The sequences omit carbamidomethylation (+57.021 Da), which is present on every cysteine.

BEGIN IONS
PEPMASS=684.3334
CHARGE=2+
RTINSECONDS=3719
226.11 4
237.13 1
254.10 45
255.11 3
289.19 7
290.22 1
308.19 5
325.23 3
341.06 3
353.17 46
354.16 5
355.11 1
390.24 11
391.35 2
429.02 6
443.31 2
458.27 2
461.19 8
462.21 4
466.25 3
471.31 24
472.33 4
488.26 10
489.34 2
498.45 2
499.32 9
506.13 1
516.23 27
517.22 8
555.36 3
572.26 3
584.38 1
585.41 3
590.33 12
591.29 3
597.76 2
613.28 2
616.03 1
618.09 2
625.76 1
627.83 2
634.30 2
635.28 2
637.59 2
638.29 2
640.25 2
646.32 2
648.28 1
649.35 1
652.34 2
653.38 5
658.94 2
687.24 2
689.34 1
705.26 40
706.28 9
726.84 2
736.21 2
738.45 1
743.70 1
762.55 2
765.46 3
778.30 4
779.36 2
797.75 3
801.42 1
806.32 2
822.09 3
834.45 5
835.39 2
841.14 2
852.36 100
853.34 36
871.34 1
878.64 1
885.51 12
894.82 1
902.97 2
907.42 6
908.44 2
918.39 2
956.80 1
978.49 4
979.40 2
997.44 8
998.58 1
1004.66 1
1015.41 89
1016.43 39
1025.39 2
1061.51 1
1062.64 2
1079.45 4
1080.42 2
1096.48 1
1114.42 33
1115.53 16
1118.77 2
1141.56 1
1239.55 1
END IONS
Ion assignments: 226.11 [a2], 254.10 [b2], 289.19 [y3], 325.23 [a3], 353.17 [b3], 354.16 [b3+i], 390.24 [y4], 391.35 [y4+i], 461.19 [y5], 488.26 [a4], 499.32 [b4-NH3 or y9-H2O^2], 516.23 [b4], 517.22 [b4+i], 572.26 [y6-H2O], 590.33 [y6], 591.29 [y6+i], 635.28 [a5], 705.26 [y7], 706.28 [y7+i], 778.30 [b6], 779.36 [b6+i], 834.45 [y8-H2O], 835.39 [y8-H2O+i], 852.36 [y8], 853.34 [y8+i], 907.42 [b7], 908.44 [b7+i], 978.49 [b8], 979.40 [b8+i], 997.44 [y9-H2O], 998.58 [y9-H2O+i], 1015.41 [y9], 1016.43 [y9+i], 1079.45 [b9], 1080.42 [b9+i], 1114.42 [y10], 1115.53 [y10+i]
Sequences that fit:
1) (+26)-INVYFDEATGGR | 60%
Measured neutral mass: 1366.652 Da

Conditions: This one is from Trypanosoma cruzi Dm28c. Affinity-purified proteins were run into 4–12% NuPAGE gel, silver-stained, excised and digested in-gel with trypsin; peptides were analysed by nano LC-MS/MS on C18 with an Orbitrap (data-dependent CID). Sample details: strain: Dm28c; genotype: wild type. Digestion of the proteins employed trypsin. The experiment used LTQ Orbitrap XL ETD as its mass spectrometer. The fragment scans are low resolution (about ±0.5 m/z).